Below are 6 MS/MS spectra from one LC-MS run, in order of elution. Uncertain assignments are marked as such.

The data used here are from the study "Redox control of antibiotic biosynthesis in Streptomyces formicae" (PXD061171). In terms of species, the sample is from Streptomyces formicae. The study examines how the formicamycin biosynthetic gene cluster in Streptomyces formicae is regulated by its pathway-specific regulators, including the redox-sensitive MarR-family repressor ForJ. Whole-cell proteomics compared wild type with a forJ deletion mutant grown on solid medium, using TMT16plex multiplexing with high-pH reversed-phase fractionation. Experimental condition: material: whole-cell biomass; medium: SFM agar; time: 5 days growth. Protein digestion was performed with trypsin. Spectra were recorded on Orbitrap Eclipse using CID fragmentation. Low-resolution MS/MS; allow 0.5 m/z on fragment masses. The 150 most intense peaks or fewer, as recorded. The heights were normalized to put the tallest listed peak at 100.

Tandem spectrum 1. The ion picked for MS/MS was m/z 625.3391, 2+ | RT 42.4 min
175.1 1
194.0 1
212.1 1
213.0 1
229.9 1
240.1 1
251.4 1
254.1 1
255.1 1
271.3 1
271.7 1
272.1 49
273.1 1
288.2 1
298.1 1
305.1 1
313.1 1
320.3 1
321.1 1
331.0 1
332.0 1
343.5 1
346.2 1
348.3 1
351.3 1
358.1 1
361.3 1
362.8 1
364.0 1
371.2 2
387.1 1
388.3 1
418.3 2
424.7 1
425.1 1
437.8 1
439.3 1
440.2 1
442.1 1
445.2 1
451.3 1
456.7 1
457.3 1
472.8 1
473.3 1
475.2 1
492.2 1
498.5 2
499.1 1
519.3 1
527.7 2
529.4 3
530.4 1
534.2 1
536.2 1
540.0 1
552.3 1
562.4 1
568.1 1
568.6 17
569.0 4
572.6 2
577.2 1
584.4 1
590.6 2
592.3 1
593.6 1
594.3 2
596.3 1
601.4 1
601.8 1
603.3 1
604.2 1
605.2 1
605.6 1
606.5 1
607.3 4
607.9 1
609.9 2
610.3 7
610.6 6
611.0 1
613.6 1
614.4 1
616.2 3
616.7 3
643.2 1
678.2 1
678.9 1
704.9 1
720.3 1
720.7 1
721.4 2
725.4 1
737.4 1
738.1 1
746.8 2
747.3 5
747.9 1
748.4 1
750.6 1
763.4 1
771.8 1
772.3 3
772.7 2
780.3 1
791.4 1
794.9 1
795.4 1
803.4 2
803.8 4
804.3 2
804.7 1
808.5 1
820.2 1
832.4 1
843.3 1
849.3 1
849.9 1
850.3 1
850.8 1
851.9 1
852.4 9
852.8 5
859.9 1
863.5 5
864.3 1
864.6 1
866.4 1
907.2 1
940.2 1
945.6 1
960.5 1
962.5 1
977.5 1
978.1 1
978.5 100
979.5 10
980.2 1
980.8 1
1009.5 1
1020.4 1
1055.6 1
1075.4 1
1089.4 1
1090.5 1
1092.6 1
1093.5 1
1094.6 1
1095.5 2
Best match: (tmtpro)-IGTTADDPR (90%)
Precursor mass error: +0.1 ppm
Backbone bonds with an ion: 2 of 8
Annotation: 272.1 y2 | 863.5 b6 | 978.5 b7 | 616.2 prec-H2O 2+ | 979.5 b7 13C

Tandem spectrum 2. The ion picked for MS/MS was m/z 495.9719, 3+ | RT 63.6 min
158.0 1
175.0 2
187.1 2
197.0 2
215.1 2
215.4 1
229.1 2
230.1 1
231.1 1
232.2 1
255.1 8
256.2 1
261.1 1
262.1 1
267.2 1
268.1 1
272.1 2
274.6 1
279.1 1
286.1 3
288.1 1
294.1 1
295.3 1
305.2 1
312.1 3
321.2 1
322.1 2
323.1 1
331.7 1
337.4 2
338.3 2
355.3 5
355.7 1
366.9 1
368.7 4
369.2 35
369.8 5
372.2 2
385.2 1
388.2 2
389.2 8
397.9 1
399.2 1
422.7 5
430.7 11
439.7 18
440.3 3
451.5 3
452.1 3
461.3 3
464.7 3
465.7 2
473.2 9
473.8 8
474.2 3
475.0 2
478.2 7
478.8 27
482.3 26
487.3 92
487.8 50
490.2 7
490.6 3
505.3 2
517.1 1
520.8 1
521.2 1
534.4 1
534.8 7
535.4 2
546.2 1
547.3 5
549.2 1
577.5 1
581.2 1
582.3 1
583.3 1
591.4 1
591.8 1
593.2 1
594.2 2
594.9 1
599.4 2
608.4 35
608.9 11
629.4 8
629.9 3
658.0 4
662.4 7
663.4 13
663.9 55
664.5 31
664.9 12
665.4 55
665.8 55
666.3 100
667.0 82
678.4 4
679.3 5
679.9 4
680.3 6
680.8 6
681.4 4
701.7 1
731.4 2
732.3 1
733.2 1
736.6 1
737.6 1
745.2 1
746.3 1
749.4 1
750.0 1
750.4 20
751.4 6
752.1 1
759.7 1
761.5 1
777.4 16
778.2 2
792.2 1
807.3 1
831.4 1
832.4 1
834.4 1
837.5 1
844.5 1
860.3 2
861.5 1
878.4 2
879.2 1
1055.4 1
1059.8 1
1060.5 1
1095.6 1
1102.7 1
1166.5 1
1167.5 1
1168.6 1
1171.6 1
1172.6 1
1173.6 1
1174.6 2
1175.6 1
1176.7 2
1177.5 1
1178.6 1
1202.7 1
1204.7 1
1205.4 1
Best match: unknown

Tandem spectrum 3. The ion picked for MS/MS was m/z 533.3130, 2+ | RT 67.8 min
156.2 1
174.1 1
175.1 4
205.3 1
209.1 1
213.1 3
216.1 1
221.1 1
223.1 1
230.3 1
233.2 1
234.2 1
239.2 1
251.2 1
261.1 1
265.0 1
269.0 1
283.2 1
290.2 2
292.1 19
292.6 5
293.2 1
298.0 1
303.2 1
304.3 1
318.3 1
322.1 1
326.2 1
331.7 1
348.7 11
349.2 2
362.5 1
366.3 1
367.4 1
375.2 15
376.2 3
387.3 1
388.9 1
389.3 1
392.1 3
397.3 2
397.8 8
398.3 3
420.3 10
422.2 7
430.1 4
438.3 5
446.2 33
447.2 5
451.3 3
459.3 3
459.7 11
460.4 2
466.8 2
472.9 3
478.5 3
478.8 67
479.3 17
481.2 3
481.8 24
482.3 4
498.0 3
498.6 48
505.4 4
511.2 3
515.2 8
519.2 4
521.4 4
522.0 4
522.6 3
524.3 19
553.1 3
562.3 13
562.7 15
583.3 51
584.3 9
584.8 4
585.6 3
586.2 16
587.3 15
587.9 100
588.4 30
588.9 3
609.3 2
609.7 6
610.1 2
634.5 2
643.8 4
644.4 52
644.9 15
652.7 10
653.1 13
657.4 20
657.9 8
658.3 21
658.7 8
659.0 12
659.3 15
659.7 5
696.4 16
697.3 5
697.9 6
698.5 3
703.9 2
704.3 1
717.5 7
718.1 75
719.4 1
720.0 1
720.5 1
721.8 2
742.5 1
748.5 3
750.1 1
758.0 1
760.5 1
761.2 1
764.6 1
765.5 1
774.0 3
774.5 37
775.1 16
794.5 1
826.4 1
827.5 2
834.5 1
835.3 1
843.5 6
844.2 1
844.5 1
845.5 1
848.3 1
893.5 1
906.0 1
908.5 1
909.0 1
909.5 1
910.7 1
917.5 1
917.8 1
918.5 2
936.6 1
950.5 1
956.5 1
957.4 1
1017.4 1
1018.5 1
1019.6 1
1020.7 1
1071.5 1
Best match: unidentified

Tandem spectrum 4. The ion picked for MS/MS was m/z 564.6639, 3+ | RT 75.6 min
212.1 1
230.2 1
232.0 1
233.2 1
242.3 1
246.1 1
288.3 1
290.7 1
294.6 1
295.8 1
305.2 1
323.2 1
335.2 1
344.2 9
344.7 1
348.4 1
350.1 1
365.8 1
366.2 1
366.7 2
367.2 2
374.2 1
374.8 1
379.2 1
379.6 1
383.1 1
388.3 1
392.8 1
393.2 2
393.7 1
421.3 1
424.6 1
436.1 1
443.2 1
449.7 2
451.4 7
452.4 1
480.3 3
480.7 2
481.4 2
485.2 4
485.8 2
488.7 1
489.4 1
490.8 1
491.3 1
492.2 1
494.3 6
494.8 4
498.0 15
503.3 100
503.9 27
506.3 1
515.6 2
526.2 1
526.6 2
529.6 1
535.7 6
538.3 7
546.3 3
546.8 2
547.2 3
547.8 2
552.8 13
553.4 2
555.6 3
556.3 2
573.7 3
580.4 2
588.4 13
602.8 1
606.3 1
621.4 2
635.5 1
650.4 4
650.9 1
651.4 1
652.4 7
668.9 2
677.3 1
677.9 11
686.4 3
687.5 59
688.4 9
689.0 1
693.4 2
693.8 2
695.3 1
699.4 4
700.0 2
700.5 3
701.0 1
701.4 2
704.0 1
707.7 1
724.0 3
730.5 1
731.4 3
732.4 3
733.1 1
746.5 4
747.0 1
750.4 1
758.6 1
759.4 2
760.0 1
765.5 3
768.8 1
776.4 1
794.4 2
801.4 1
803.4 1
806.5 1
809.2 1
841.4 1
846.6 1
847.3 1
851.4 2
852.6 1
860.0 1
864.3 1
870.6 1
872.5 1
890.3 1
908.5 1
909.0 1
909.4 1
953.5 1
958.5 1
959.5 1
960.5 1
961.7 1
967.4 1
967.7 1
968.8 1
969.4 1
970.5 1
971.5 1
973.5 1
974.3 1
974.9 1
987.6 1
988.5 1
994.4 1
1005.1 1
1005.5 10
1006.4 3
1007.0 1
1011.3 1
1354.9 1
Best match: (tmtpro)-LAVVPGGSTNVFAR (99%)
Precursor mass error: +0.5 ppm
Backbone bonds with an ion: 5 of 13
Annotation: 1005.5 y10 | 503.3 y10 2+ | 552.8 y11 2+ | 588.4 b3 | 687.5 b4 | 344.2 b4 2+ | 650.4 b11 2+ | 724.0 b12 2+ | 759.4 b13 2+ | 494.3 y10-H2O 2+ | 688.4 b4 13C | 1006.4 y10 13C

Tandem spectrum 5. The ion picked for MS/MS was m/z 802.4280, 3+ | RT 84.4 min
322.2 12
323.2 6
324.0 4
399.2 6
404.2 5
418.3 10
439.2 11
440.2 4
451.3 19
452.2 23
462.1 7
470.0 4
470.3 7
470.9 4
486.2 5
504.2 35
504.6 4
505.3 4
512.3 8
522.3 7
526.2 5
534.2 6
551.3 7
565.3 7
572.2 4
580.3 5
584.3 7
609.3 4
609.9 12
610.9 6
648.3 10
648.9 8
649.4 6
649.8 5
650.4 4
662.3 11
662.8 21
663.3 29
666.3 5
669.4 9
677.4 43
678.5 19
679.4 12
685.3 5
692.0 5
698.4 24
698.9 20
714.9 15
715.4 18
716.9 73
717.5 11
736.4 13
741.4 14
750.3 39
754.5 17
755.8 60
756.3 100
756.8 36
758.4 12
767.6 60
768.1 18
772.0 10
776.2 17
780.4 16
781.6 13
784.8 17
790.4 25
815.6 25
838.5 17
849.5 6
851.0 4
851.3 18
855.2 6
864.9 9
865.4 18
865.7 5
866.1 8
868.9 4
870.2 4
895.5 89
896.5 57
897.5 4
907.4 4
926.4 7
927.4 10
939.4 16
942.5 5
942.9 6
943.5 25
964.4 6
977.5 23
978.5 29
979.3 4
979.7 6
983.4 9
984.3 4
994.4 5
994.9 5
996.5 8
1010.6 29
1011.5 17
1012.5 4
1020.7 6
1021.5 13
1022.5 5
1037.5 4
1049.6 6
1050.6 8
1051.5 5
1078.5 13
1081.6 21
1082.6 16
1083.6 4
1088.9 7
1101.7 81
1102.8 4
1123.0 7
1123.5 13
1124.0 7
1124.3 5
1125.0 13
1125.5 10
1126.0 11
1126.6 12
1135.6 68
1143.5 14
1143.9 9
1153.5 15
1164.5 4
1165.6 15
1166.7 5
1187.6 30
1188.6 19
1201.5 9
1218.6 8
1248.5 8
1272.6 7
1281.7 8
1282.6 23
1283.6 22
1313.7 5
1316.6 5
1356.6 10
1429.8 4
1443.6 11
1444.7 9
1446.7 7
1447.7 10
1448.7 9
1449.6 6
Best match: (tmtpro)-LSGDWNPLHADPEFAK(tmtpro) (99%)
Precursor mass error: -2.1 ppm
Backbone bonds with an ion: 11 of 15
Annotation: 451.3 y1 | 522.3 y2 | 669.4 y3 | 895.5 y5 | 1010.6 y6 | 1081.6 y7 | 1218.6 y8 | 609.9 y8 2+ | 715.4 y10 2+ | 772.0 y11 2+ | 864.9 y12 2+ | 418.3 b1 | 677.4 b4 | 977.5 b6 | 1187.6 b8 | 662.8 b9 2+ | 698.4 b10 2+ | 756.3 b11 2+ | 868.9 b13 2+ | 978.5 b15 2+ | 678.5 b4 13C | 896.5 y5 13C | 1011.5 y6 13C | 1082.6 y7 13C | 1188.6 b8 13C

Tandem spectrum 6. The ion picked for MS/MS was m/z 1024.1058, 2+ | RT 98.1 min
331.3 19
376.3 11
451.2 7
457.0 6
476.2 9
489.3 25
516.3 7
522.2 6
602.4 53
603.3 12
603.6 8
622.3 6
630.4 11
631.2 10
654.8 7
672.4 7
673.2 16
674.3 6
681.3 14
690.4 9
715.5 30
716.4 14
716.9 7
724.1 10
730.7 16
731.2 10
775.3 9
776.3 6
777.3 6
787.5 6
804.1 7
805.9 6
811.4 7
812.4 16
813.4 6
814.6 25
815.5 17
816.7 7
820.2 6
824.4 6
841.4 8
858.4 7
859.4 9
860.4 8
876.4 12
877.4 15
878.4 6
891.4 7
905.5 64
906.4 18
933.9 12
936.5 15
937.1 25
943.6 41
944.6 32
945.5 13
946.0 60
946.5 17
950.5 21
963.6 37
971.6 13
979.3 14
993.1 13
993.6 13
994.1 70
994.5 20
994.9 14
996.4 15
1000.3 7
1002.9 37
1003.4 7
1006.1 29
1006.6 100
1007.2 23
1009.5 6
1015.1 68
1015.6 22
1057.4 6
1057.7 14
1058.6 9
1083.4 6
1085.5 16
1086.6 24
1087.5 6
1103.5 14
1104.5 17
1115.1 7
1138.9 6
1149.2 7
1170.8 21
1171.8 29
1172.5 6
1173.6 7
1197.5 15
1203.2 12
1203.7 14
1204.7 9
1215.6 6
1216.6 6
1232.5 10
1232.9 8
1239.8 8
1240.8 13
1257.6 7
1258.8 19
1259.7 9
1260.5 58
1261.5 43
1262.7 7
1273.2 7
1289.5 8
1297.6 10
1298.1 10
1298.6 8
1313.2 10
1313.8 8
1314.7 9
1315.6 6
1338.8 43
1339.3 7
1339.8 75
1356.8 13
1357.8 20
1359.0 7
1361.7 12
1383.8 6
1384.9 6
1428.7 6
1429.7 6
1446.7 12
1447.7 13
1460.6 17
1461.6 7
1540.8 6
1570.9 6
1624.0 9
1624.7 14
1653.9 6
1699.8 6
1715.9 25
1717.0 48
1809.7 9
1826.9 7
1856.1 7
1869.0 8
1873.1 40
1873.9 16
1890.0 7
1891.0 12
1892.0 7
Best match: not identified